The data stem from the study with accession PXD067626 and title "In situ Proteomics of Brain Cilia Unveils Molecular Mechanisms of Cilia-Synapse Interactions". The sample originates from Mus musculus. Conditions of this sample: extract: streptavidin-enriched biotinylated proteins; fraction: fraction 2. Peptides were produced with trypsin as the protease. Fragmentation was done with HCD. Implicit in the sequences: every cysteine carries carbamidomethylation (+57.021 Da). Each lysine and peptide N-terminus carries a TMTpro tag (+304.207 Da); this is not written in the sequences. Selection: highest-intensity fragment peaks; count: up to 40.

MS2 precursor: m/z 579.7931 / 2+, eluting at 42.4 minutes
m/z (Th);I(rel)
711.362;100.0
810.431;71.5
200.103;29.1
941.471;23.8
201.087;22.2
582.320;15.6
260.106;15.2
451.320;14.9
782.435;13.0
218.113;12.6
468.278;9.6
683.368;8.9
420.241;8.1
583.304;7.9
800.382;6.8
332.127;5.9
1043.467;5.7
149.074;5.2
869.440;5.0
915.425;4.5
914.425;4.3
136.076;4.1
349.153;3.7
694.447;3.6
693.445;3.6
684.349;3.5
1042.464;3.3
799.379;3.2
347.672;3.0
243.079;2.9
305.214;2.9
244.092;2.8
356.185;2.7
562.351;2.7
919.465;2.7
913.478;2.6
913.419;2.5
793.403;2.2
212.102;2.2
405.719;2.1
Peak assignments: 218.11 is y(2)+ +QA, 349.15 is y(3)+ +M, 468.28 is b(1)+ +Y, 582.32 is b(2)+ +N, 711.36 is b(3)+ +E, 810.43 is b(4)+ +V, 941.47 is b(5)+ +M, 200.10 is y(2)-H2O+, 201.09 is y(2)-NH3+, 332.13 is y(3)-NH3+, 793.40 is b(4)-NH3+, 683.37 is a(3)+, 782.44 is a(4)+, 913.48 is a(5)+, 244.09 is internal NE, 260.11 is internal MQ, 136.08 is imm(Y), 305.21 is whole tag
Best candidate: YNEVMQA
Match confidence: near certain
Not ruled out: none in contention
Modifications: only the fixed ones | Calculated mass: 1157.5711 Da | Precursor mass error: +0.4 ppm | Matched intensity: 78% | Cleavages seen: 5 of 6 | Precursor neutral mass: 1157.572 Da | Termini: one end was not made by the enzyme